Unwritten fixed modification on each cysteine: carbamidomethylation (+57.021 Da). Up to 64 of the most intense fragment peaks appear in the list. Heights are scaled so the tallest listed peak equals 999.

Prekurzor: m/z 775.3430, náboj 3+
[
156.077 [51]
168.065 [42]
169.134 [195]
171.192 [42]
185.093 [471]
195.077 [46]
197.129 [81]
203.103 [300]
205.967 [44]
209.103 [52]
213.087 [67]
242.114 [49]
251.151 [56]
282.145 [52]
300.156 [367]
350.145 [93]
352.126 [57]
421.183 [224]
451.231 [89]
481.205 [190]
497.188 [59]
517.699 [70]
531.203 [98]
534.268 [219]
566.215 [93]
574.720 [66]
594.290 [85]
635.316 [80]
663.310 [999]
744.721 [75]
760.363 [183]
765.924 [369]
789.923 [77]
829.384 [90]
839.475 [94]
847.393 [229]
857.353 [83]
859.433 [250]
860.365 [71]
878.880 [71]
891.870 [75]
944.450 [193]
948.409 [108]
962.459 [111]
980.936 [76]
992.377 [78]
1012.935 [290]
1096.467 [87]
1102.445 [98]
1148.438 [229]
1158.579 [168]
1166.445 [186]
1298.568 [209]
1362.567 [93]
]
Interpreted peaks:
- y2, 203.103
- y3, 300.156
- y9, 962.459
- y11, 1158.579
- b9, 992.377
- b11, 1166.445
- b13, 1362.567
- b17^2+, 891.870
- b18^2+, 948.409
- b19^2+, 1012.935
- y2-18, 185.093
- y3-18, 282.145
- y8-18, 847.393
- y9-18, 944.450
- b10-18^2+, 531.203
- b11-64, 1102.445
- b11-18, 1148.438
- b11-18^2+, 574.720
- b13-64, 1298.568
- int. PDH, 350.145
- int. PDHA, 421.183
- int. HALE, 451.231
- int. PDHAL, 534.268
- int. PDHALE, 663.310
ID: YPDM(ox)HSSSASSPVPDHALEPSP
Conf.: probable, 90%
Also possible: none
Mods: oxidation on M4
Backbone bonds with an ion: 7 of 21
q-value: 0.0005
Organism: Mus musculus
Observed mass: 2323.007 Da
Order not shown by the fragments: Y1-A9, P12-V13, P14-A17, S21-P22

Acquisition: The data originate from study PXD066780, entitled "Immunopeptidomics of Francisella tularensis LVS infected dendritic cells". The peptides under study were measured in the absence of a protease digestion step. What were the spectra measured on? Q Exactive.